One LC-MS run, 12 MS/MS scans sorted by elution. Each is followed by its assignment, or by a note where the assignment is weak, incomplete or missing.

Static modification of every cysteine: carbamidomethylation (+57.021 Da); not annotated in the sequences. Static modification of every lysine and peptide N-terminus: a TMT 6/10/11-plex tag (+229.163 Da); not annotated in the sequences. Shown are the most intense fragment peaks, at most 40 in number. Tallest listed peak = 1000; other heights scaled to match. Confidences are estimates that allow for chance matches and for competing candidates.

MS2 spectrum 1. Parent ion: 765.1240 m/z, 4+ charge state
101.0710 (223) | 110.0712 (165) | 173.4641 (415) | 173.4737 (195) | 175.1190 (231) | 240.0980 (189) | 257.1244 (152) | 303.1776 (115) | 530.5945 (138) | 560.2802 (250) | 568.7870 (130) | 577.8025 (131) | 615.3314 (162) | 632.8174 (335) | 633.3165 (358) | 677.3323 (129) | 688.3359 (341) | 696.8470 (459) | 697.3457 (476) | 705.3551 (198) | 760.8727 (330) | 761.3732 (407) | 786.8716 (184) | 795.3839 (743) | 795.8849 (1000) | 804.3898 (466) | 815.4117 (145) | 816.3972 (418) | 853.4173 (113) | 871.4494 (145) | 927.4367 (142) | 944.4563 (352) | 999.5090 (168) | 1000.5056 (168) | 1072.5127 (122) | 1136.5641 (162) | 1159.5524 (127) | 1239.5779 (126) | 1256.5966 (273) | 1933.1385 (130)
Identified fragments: 175.12 [y1]; 303.18 [y2]; 560.28 [y4]; 688.34 [y5]; 816.40 [y6]; 944.46 [y7]; 1072.51 [y8]; 1159.55 [y9]; 1256.60 [y10]; 677.33 [y11++]; 615.33 [b3]; 871.45 [b5]; 999.51 [b6]; 1136.56 [b7]; 568.79 [b7++]; 632.82 [b8++]; 696.85 [b9++]; 760.87 [b10++]; 804.39 [b11++]; 927.44 [y7-NH3]; 1239.58 [y10-NH3]; 795.38 [b11-H2O++]; 795.88 [b11-NH3++]; 257.12 [QQ internal]; 101.07 [imm. Q]; 110.07 [imm. H]; 633.32 [b8++ isotope]; 697.35 [b9++ isotope]; 761.37 [b10++ isotope]; 1000.51 [b6 isotope]
Potential peptides:
#1 QQEQQQHQQQSPPPSQQQQQQ[Deamidated]QR (low)
#2 QQEQQQHQQQSPPPSQQQQQ[Deamidated]QQR (very low)
Precursor neutral mass: 3056.467 Da

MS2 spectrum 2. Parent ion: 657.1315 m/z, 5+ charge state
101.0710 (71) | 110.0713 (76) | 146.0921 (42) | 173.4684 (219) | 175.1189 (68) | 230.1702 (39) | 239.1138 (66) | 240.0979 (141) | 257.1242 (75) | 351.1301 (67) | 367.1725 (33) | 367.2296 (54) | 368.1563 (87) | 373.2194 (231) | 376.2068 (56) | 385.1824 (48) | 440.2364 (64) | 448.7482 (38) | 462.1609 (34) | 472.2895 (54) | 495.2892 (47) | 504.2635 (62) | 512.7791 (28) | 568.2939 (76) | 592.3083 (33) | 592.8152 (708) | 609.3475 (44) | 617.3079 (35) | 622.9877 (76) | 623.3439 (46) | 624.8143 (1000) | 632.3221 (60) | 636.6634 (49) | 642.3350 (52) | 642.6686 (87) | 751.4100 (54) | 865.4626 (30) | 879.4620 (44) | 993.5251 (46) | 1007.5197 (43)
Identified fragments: 175.12 [y1]; 373.22 [y3]; 472.29 [y4]; 609.35 [y5]; 865.46 [y7]; 993.53 [y8]; 367.23 [b1]; 495.29 [b2]; 623.34 [b3]; 751.41 [b4]; 376.21 [b4++]; 879.46 [b5]; 440.24 [b5++]; 1007.52 [b6]; 504.26 [b6++]; 568.29 [b7++]; 632.32 [b8++]; 385.18 [QQQ internal]; 101.07 [imm. Q]; 110.07 [imm. H]; 230.17 [intact tag]
Potential peptides:
#1 HQQQQQQQQQQQQQQQQQQHVPTR as its M+1 isotope (high)
Modified residues: only the fixed ones
Molecular formula: C130[13C]4H215N50[15N]O46
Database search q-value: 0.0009
Precursor neutral mass: 3280.621 Da (M+1 peak)

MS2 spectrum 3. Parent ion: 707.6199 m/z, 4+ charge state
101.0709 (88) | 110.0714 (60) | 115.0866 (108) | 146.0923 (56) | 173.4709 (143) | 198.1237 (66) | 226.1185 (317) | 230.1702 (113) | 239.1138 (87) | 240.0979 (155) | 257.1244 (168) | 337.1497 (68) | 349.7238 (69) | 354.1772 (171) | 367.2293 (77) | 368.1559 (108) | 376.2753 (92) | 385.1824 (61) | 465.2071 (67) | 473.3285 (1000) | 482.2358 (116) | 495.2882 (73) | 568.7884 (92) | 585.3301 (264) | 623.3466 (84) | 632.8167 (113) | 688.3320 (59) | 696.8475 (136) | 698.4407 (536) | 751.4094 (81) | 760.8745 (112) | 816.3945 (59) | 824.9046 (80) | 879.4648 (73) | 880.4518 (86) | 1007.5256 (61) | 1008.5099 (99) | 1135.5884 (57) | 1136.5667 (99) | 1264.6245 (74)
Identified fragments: 376.28 [y1]; 473.33 [y2]; 698.44 [y4]; 349.72 [y4++]; 367.23 [b1]; 495.29 [b2]; 623.35 [b3]; 751.41 [b4]; 879.46 [b5]; 1007.53 [b6]; 1136.57 [b7]; 568.79 [b7++]; 1264.62 [b8]; 632.82 [b8++]; 696.85 [b9++]; 760.87 [b10++]; 824.90 [b11++]; 688.33 [b9-NH3++]; 816.39 [b11-NH3++]; 198.12 [QP-CO internal]; 226.12 [QP internal]; 257.12 [QQ internal]; 354.18 [QQP internal]; 385.18 [QQQ internal]; 482.24 [QQQP internal]; 101.07 [imm. Q]; 110.07 [imm. H]; 230.17 [intact tag]
Potential peptides:
#1 HQQQQQQ[Deamidated]QQQQPQQQPQPK (very low)
#2 HQQQQQ[Deamidated]QQQQQPQQQPQPK (very low)
#3 HQQQQ[Deamidated]QQQQQQPQQQPQPK (very low)
Precursor neutral mass: 2826.450 Da

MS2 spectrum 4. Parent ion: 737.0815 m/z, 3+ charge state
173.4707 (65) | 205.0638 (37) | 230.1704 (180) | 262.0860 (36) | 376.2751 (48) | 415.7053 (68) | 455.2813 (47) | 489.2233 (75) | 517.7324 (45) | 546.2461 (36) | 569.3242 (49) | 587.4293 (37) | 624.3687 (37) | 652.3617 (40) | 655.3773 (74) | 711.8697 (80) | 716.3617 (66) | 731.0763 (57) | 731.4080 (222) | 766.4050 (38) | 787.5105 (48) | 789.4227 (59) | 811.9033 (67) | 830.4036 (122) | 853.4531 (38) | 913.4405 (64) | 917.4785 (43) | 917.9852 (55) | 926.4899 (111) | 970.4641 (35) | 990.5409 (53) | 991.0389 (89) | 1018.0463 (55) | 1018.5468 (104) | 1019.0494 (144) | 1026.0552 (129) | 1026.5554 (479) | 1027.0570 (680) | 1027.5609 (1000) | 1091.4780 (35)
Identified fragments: none
Potential peptides: unknown
Precursor neutral mass: 2208.223 Da

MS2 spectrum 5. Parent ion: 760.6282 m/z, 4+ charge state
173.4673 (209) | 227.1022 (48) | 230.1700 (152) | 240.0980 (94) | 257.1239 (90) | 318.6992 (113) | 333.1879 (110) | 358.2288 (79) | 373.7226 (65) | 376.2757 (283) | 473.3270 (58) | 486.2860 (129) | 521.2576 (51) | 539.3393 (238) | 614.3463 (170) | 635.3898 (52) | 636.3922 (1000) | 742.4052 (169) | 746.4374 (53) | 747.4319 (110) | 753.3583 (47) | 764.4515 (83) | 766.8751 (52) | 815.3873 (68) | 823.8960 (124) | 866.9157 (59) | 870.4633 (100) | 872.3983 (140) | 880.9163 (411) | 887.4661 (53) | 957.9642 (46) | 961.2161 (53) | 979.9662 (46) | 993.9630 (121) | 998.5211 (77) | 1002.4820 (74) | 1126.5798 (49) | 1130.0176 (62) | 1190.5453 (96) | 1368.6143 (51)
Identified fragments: 376.28 [y1]; 539.34 [y2]; 636.39 [y3]; 318.70 [y3++]; 764.45 [y4]; 358.23 [b1]; 486.29 [b2]; 614.35 [b3]; 742.41 [b4]; 870.46 [b5]; 998.52 [b6]; 1126.58 [b7]; 746.44 [y4-H2O]; 257.12 [QQ internal]; 230.17 [intact tag]
Potential peptides:
#1 QQQQQQQQQQNNPESTTQPYK with a sodium ion in place of a proton (+21.982 Da) (unlocalised) (high)
Precursor neutral mass: 3038.484 Da

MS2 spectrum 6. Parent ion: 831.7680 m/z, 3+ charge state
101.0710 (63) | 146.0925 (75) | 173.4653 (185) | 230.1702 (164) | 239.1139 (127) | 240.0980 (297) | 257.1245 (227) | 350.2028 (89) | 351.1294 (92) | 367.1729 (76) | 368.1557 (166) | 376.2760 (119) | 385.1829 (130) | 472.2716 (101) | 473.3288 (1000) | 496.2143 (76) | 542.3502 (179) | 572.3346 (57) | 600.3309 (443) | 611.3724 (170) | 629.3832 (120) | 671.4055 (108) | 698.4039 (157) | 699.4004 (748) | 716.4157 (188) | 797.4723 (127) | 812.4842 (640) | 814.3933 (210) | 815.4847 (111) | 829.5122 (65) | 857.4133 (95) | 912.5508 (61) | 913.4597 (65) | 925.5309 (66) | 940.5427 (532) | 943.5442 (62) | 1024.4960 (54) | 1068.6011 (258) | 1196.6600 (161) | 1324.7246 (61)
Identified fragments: 376.28 [y1]; 473.33 [y2]; 814.39 [y5]; 913.46 [y6]; 472.27 [b2]; 600.33 [b3]; 699.40 [b4]; 812.48 [b5]; 940.54 [b6]; 1068.60 [b7]; 1196.66 [b8]; 1324.72 [b9]; 542.35 [y3-H3PO4]; 629.38 [y4-H3PO4]; 716.42 [y5-H3PO4]; 815.48 [y6-H3PO4]; 943.54 [y7-H3PO4]; 1024.50 [y7-NH3]; 572.33 [a3]; 671.41 [a4]; 912.55 [a6]; 257.12 [QQ internal]; 385.18 [QQQ internal]; 101.07 [imm. Q]; 230.17 [intact tag]
Potential peptides:
#1 NQQVLQQQQQQVSSS[Phospho]PK (high)
Modified residues: phosphorylation on S15
Molecular formula: C96[13C]8H176N29[15N]2O37P
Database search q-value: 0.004
Precursor neutral mass: 2492.282 Da

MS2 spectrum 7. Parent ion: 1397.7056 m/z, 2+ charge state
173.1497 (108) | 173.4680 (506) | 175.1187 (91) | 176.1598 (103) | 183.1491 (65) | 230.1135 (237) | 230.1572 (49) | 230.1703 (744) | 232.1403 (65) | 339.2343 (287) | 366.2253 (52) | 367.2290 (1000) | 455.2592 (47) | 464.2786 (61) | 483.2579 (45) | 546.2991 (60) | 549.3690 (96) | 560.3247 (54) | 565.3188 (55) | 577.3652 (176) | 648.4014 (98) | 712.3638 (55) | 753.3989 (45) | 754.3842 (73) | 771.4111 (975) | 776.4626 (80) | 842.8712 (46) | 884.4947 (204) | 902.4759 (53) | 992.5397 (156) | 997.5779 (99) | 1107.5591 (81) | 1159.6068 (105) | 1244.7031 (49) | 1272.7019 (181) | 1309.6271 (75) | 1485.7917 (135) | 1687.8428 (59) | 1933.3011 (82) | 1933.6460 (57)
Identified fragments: 175.12 [y1]; 232.14 [y2]; 546.30 [y5]; 771.41 [y7]; 884.49 [y8]; 997.58 [y9]; 1485.79 [y13]; 1687.84 [y15]; 367.23 [b1]; 464.28 [b2]; 577.37 [b3]; 648.40 [b4]; 776.46 [b5]; 992.54 [b7]; 1107.56 [b8]; 1309.63 [b10]; 842.87 [b13++]; 753.40 [y7-H2O]; 754.38 [y7-NH3]; 339.23 [a1]; 549.37 [a3]; 230.11 [QT internal]; 230.17 [intact tag]
Potential peptides:
#1 HPIAQTN[Deamidated]DSDSCQIIIPQSQVGR (very high)
Modified residues: deamidation on N7
Molecular formula: C114[13C]4H193N34[15N]O41S
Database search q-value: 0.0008
Precursor neutral mass: 2793.397 Da

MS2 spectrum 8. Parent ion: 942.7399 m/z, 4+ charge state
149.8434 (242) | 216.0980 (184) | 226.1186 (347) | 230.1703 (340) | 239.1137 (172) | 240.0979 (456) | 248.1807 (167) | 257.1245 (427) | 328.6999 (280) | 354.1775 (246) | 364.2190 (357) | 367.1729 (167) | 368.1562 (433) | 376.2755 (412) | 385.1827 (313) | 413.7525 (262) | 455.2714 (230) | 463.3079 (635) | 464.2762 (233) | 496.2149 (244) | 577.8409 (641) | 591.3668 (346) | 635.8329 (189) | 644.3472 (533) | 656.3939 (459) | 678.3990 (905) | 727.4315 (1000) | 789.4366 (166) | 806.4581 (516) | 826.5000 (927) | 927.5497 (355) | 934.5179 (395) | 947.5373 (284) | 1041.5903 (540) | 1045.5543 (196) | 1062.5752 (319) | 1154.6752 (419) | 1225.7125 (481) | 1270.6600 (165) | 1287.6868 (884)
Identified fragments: 376.28 [y1]; 463.31 [y2]; 591.37 [y3]; 678.40 [y4]; 806.46 [y5]; 934.52 [y6]; 1062.58 [y7]; 1287.69 [y9]; 644.35 [y9++]; 656.39 [b4]; 727.43 [b5]; 826.50 [b6]; 927.55 [b7]; 1041.59 [b8]; 1154.68 [b9]; 1225.71 [b10]; 789.44 [y5-NH3]; 1045.55 [y7-NH3]; 1270.66 [y9-NH3]; 635.83 [y9-NH3++]; 216.10 [TN internal]; 226.12 [QP internal]; 257.12 [QQ internal]; 354.18 [QQP internal]; 385.18 [QQQ internal]; 230.17 [intact tag]
Potential peptides:
#1 LANQAVTNLAQTQ[Deamidated]QQQQQQQPQQQQSQSK as its M+1 isotope (very low)
#2 LANQAVTNLAQTQQQ[Deamidated]QQQQQPQQQQSQSK as its M+1 isotope (very low)
Precursor neutral mass: 3766.930 Da (M+1 peak)

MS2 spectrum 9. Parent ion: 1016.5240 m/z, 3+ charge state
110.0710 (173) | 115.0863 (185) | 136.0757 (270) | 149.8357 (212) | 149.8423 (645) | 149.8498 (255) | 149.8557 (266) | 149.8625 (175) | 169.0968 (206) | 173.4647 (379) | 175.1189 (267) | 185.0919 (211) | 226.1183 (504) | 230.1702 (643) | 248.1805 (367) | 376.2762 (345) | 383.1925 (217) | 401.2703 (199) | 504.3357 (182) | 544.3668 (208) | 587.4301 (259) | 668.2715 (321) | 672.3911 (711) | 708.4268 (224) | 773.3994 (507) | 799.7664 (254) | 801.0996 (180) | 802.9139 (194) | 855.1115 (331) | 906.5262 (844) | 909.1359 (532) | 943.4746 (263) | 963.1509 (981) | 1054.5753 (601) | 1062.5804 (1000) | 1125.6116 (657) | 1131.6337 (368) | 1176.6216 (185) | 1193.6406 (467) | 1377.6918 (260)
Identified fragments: 175.12 [y1]; 1193.64 [y14]; 773.40 [b7]; 1176.62 [y14-NH3]; 401.27 [a3]; 230.17 [intact tag]
Potential peptides:
#1 AGAAN[Deamidated]GTPPSSGPSSGINTPNAAAAAAAAAAPR (low)
#2 RLLEGEEQRLCEGIGAVNVCVSSSR (very low)
Precursor neutral mass: 3046.550 Da

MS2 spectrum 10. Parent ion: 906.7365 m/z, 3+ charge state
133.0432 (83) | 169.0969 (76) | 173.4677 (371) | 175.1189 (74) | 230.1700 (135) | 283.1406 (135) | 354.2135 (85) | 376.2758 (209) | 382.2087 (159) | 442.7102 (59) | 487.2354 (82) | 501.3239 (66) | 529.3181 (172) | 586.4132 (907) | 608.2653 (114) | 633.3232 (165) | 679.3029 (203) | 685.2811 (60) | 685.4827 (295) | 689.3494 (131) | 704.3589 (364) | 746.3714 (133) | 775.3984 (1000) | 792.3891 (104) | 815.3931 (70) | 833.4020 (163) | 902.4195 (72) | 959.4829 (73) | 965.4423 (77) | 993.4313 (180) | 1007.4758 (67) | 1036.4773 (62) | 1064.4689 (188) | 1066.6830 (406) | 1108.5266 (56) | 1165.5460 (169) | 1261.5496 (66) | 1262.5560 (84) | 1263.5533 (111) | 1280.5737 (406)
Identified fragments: 175.12 [y1]; 608.27 [y4]; 679.30 [y5]; 792.39 [y6]; 1007.48 [y8]; 1108.53 [y9]; 1165.55 [y10]; 1280.57 [y11]; 529.32 [b3]; 689.35 [b4]; 746.37 [b5]; 833.40 [b6]; 993.43 [b7]; 1064.47 [b8]; 1262.56 [y11-H2O]; 1263.55 [y11-NH3]; 815.39 [b6-H2O]; 1261.55 [b10-CH4SO]; 501.32 [a3]; 965.44 [a7]; 1036.48 [a8]; 133.04 [imm. C(cam)]; 230.17 [intact tag]
Potential peptides:
#1 EGICGSCAM[Oxidation]NIN[Deamidated]GTNTLACLCR (high)
Modified residues: oxidation on M9 and deamidation on N12
Molecular formula: C103[13C]4H181N32[15N]O39S5
Precursor neutral mass: 2717.188 Da

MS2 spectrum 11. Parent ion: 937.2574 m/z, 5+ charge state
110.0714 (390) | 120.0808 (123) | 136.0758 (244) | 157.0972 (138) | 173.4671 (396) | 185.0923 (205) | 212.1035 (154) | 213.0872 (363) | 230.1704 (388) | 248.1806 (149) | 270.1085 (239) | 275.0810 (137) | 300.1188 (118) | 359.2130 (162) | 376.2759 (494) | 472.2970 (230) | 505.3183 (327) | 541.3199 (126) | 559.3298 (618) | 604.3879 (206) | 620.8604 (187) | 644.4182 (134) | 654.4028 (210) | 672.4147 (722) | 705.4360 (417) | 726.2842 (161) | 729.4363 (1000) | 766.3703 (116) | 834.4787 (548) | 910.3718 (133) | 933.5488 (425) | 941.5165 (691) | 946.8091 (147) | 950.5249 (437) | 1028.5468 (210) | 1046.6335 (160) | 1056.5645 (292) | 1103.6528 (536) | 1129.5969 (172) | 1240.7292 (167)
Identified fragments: 376.28 [y1]; 505.32 [y2]; 604.39 [y3]; 705.44 [y4]; 834.48 [y5]; 933.55 [y6]; 1046.63 [y7]; 1103.65 [y8]; 620.86 [y9++]; 950.52 [y15++]; 1056.56 [y17++]; 359.21 [b1]; 472.30 [b2]; 559.33 [b3]; 672.41 [b4]; 729.44 [b5]; 941.52 [b7]; 1028.55 [b8]; 1129.60 [b9]; 541.32 [b3-H2O]; 654.40 [b4-H2O]; 644.42 [a4]; 157.10 [PS-CO internal]; 185.09 [PS internal]; 212.10 [PN internal]; 213.09 [PD internal]; 270.11 [GPD internal]; 275.08 [NC internal]; 300.12 [PDS internal]; 110.07 [imm. H]; 120.08 [imm. F]; 136.08 [imm. Y]; 230.17 [intact tag]
Potential peptides:
#1 ELSLGPDSTQNCEPSPDFN[Deamidated]GGHPDPNLTYAHGLVETVEK as its M+1 isotope (high)
Modified residues: deamidation on N19
Molecular formula: C197[13C]8H312N50[15N]2O71S
Precursor neutral mass: 4681.251 Da (M+1 peak)

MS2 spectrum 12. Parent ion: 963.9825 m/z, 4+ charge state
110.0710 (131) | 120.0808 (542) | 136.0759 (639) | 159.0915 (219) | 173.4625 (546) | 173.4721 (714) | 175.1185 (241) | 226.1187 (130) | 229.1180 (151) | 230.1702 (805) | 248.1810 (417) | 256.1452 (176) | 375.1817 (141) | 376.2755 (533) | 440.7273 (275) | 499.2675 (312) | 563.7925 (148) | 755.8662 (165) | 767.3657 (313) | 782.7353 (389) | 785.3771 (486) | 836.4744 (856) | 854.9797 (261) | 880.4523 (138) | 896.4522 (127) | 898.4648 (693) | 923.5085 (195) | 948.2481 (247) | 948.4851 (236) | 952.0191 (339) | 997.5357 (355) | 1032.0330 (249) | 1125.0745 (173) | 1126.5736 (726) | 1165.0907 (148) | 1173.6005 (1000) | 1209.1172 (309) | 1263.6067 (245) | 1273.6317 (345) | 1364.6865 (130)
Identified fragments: 376.28 [y1]; 836.47 [y5]; 854.98 [y10++]; 923.51 [y11++]; 952.02 [y12++]; 1032.03 [y13++]; 1125.07 [y14++]; 1173.60 [y15++]; 782.74 [y15+++]; 1209.12 [y16++]; 896.45 [b6]; 1165.09 [y15-NH3++]; 229.12 [VE internal]; 110.07 [imm. H]; 120.08 [imm. F]; 136.08 [imm. Y]; 159.09 [imm. W]; 230.17 [intact tag]
Potential peptides:
#1 SN[Deamidated]YTSIVEFYAPWCGHCQNLKPAYEK as its M+2 isotope (high)
Modified residues: deamidation on N2
Molecular formula: C167[13C]12H263N38[15N]3O49S2
Precursor neutral mass: 3851.901 Da (M+2 peak)

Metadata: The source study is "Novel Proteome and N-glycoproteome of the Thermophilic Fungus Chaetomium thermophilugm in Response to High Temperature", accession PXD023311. This sample is of Thermochaetoides thermophila origin. Sample conditions: strain: CGMCC 3.17990; material: mycelium; medium: CCM medium; time: 3 days growth; temperature: 30, 50 and 55 °C mixed in one TMT set; fraction: 4. The proteins underwent trypsin digestion. Acquisition details: instrument Q Exactive Plus, fragmentation HCD.